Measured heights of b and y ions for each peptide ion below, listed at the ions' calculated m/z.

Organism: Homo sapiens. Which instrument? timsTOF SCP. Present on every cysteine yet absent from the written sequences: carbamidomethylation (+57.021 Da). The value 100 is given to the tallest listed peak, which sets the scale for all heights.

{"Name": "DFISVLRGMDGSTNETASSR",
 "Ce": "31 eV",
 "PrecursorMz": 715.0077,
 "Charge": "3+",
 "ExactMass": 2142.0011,
 "data": [[263.103, 100, "b2"], [349.183, 24, "y3"], [376.187, 59, "b3"], [420.220, 27, "y4"], [433.204, 30, "y8^2"], [444.751, 20, "b8^2"], [463.219, 25, "b4"], [476.720, 28, "y9^2"], [505.231, 31, "y10^2"], [521.268, 37, "y5"], [562.287, 21, "b5"], [562.744, 29, "y11^2"], [639.811, 24, "b12^2"], [650.310, 14, "y6"], [675.371, 23, "b6"], [734.826, 44, "y14^2"], [764.353, 21, "y7"], [791.368, 38, "y15^2"], [831.472, 6, "b7"], [840.902, 19, "y16^2"], [862.401, 16, "b16^2"], [865.401, 32, "y8"], [884.418, 78, "y17^2"], [940.960, 21, "y18^2"], [941.436, 46, "b18^2"], [952.433, 28, "y9"], [1009.454, 12, "y10"], [1019.534, 16, "b9"], [1124.481, 14, "y11"], [1134.561, 7, "b10"], [1191.583, 16, "b11"]]}

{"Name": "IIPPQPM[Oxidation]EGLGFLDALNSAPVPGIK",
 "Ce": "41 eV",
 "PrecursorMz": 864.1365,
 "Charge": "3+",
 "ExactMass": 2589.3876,
 "data": [[384.734, 100, "y8^2"], [414.271, 75, "y4"], [549.340, 60, "b5"], [610.392, 77, "y6"], [646.392, 37, "b6"], [681.429, 49, "y7"], [768.461, 60, "y8"], [882.504, 50, "y9"], [995.588, 62, "y10"], [1066.625, 48, "y11"]]}

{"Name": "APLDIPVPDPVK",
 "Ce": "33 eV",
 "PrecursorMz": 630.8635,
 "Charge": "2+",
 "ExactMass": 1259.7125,
 "data": [[282.181, 9, "b3"], [343.234, 40, "y3"], [397.208, 54, "b4"], [458.261, 10, "y4"], [510.292, 29, "b5"], [555.314, 34, "y5"], [607.345, 9, "b6"], [654.382, 10, "y6"], [706.413, 6, "b7"], [751.435, 100, "y7"], [864.519, 17, "y8"], [918.493, 9, "b9"], [979.546, 5, "y9"], [1092.630, 16, "y10"], [1114.614, 6, "b11"], [1189.683, 4, "y11"]]}